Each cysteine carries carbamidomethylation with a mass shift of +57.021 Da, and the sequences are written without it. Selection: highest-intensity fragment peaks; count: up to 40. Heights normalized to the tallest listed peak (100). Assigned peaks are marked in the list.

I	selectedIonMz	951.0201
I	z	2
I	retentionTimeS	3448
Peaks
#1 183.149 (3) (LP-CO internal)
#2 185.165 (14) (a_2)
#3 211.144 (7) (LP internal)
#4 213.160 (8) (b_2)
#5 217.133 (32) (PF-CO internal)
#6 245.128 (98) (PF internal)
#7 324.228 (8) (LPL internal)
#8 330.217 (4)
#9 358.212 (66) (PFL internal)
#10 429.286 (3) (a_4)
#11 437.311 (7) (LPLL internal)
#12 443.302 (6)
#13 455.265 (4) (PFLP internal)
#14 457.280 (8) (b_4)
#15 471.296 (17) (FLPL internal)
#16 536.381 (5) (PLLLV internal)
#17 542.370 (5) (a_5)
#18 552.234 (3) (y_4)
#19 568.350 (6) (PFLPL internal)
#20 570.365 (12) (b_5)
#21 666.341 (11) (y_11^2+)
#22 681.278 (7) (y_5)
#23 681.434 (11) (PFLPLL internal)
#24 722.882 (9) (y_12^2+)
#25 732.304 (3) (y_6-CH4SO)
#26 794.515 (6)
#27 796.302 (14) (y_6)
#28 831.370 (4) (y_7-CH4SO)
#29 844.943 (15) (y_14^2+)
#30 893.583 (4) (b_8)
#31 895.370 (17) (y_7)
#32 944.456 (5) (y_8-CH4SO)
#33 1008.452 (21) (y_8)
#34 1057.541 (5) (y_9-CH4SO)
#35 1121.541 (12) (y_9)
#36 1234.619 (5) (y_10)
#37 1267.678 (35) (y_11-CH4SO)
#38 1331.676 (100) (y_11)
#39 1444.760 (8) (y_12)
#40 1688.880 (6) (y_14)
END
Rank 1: IVPFLPLLLVDEM[Oxidation]EEK (prob. 0.99)
Modified residues: oxidation on M13; Mass error: -0.6 ppm; Cleavages seen: 10 of 15; Organism: Homo sapiens; Precursor neutral mass: 1900.026 Da; Residues the ladder does not order: I1-V2, P3-F4, M13-K16

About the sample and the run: Sample from Homo sapiens. Which fragmentation method? HCD.